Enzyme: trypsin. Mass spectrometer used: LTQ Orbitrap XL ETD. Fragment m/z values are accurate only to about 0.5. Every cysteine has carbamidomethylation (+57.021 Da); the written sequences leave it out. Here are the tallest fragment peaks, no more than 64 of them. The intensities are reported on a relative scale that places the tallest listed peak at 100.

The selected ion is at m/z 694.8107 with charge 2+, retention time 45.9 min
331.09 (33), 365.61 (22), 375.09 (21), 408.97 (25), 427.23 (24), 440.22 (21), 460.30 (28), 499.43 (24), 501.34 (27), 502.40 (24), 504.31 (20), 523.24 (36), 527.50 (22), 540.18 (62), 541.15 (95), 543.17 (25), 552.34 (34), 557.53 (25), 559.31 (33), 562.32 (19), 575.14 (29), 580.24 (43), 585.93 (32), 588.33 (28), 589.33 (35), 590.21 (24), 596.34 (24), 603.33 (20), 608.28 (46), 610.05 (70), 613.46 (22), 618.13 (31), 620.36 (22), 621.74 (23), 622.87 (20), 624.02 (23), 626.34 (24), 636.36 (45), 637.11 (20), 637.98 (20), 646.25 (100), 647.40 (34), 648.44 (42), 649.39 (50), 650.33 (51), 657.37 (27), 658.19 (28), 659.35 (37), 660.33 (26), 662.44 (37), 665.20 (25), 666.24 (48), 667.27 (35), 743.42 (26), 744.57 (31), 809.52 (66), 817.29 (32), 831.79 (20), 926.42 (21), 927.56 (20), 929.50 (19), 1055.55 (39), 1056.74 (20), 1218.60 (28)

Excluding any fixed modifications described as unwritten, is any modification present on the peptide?
None to report.

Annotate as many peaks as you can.
331.09 y3 +GVR | 460.30 y4 +E | 589.33 y5 +E | 646.25 y6 +G | 809.52 y7 +Y | 1055.55 y9 +DM | 1218.60 y10 +Y | 610.05 y10++ | 666.24 y11++ +I | 580.24 b5 | 743.42 b6 +Y | 929.50 b8 +GE | 562.32 b5-H2O | 647.40 y6 M+1 | 1056.74 y9 M+1

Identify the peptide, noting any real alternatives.
1. GIYDMYGEEGVR [0.99]